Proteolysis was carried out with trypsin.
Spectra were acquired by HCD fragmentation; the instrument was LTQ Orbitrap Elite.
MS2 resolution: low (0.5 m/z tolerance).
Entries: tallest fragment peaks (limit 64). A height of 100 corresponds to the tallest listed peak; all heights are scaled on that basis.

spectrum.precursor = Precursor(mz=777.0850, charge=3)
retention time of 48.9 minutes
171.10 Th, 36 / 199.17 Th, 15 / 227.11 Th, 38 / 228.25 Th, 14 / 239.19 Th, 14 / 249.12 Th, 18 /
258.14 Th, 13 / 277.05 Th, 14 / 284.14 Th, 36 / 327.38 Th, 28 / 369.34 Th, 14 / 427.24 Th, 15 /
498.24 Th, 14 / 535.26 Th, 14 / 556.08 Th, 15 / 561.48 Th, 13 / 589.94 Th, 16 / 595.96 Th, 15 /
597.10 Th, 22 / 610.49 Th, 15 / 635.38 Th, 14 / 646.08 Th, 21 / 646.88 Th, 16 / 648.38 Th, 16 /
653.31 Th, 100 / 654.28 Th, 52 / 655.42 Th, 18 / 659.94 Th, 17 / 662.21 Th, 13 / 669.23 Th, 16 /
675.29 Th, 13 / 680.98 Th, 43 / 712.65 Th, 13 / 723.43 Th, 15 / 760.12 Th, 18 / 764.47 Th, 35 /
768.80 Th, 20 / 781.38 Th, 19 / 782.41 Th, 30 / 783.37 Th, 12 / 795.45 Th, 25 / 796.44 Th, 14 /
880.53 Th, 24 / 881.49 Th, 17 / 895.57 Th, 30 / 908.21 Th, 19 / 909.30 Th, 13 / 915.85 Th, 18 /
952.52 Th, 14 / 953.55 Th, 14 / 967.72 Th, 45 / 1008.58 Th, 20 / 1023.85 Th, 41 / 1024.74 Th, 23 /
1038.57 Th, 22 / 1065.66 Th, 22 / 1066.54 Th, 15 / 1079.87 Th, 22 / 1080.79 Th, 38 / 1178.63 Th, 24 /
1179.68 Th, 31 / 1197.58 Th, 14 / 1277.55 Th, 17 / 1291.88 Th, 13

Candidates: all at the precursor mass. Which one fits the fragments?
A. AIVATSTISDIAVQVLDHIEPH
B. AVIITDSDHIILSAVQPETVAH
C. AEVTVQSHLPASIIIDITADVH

B, that is, AVIITDSDHIILSAVQPETVAH. Match counts for b and y ions: 3 for A, 19 for B and 4 for C.

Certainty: secure
Ion assignments: [(171.10, "b2+"), (227.11, "y2+"), (284.14, "b3+"), (327.38, "y6++"), (427.24, "y4+"), (498.24, "b5+"), (589.94, "b11++"), (653.31, "y6+"), (654.28, "y6+ isotope"), (781.38, "y7+"), (880.53, "y8+"), (881.49, "y8+ isotope"), (1023.85, "y19++"), (1038.57, "y10+"), (1065.66, "b10+"), (1066.54, "b10+ isotope"), (1178.63, "b11+")]